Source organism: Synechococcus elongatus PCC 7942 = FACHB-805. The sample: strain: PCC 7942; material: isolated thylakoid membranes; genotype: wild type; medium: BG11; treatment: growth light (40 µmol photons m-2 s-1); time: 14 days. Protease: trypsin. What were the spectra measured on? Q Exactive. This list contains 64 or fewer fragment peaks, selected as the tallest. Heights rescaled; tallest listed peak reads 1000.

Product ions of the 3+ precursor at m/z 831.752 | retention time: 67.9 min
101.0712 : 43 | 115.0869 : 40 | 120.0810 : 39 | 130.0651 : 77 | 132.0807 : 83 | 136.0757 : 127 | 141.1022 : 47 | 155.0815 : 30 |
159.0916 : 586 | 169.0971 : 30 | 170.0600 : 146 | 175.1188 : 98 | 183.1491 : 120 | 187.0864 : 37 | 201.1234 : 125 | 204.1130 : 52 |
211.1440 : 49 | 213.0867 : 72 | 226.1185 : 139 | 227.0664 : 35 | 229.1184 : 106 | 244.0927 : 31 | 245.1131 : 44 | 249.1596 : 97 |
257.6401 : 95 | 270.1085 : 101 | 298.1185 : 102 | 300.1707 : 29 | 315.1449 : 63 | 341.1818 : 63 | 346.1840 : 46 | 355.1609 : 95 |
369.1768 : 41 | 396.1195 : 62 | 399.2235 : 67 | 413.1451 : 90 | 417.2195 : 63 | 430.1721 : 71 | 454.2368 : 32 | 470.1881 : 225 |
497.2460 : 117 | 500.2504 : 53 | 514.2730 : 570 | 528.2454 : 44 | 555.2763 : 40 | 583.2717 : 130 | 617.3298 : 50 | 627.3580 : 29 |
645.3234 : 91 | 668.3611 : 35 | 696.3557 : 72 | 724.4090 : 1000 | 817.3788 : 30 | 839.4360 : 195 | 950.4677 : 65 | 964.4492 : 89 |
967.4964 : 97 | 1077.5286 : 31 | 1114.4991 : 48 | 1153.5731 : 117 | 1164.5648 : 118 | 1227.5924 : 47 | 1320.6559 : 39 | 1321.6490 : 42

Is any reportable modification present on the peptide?
No, none.

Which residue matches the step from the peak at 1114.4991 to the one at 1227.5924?
Between the peaks lies a gap of 113.0933, matching leucine or isoleucine (L/I), for which the residue mass is 113.0841.

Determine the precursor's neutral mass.
First m/z − 1.00728, then × 3: 2492.234 Da.

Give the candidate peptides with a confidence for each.
YIGPDVPQEDLIWQDPIPAGNR (0.99)

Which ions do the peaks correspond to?
101.0712 immonium Q
136.0757 immonium Y
141.1022 int PA-CO
155.0815 int GP
159.0916 immonium W
169.0971 int PA
175.1188 y1
183.1491 int PI-CO
201.1234 int DL-CO
211.1440 int PI
213.0867 int PD
226.1185 int PQ
229.1184 int DL
244.0927 int QD
249.1596 a2
257.6401 y5++
270.1085 int GPD
300.1707 int IW
315.1449 int WQ
346.1840 y3
355.1609 int PQE
369.1768 int GPDV
417.2195 y4
430.1721 int WQD
470.1881 int PQED
497.2460 y5-NH3
514.2730 y5
528.2454 b5-H2O
583.2717 int PQEDL
617.3298 a6
627.3580 y6
645.3234 b6
696.3557 int PQEDLI
724.4090 y7
839.4360 y8
950.4677 y9-NH3
967.4964 y9
1114.4991 b10
1153.5731 y10
1227.5924 b11

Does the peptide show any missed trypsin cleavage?
It has none.